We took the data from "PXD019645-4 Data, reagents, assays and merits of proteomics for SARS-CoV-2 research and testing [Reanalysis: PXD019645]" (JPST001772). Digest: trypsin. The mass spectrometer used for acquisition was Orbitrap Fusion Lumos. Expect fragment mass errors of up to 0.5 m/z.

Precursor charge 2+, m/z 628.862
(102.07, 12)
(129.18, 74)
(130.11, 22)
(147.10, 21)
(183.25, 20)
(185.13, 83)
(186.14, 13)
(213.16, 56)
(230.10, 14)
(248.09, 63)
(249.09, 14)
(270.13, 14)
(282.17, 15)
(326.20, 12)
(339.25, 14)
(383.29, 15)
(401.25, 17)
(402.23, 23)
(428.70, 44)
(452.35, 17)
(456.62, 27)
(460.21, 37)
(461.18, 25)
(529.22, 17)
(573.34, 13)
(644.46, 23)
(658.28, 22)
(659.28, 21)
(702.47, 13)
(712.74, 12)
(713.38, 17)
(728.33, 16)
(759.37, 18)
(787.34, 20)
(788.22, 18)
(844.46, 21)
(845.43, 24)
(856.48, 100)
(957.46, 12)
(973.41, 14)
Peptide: VLSTPDLEVRK (0.99)
Modified residues: none
Molecular formula: C55H97N15O18
Calculated monoisotopic mass: 1255.7136 Da
Share of listed intensity explained: 48%
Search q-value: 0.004
Neutral mass: 1255.709 Da
Peak assignments: {"129.18": "y1-H2O+", "147.10": "y1+", "185.13": "a2+", "213.16": "b2+", "282.17": "b3-H2O+", "383.29": "b4-H2O+", "401.25": "b4+", "402.23": "y3+", "428.70": "y7++", "644.46": "y5+", "759.37": "y6+", "856.48": "y7+", "957.46": "y8+"}